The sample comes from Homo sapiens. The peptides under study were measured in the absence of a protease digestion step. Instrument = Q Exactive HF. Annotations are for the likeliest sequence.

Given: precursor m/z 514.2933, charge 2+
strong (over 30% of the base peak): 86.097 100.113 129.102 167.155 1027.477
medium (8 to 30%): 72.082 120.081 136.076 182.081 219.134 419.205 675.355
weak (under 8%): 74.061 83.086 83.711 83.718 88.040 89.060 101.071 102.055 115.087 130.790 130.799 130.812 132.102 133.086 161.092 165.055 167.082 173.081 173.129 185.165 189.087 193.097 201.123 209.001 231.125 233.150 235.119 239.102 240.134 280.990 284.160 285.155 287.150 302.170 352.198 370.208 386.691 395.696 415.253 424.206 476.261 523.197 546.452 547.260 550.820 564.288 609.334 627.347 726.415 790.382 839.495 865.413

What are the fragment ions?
{"72.082": "imm. V", "74.061": "a1", "86.097": "imm. L/I", "102.055": "imm. E", "132.102": "y1", "161.092": "a2", "189.087": "b2", "233.150": "y2", "284.160": "b3-H2O", "302.170": "b3", "352.198": "y3-H2O", "370.208": "y3", "609.334": "y5-H2O", "627.347": "y5", "726.415": "y6", "839.495": "y7"}

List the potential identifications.
TSLVEKHTL, almost certain, 99%

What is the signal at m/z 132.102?
Peak m/z 132.102 -> y1: the last residue (L), charge 1+.

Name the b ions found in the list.
b2 and b3.

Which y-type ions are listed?
y1, y2, y3, y5, y6 and y7.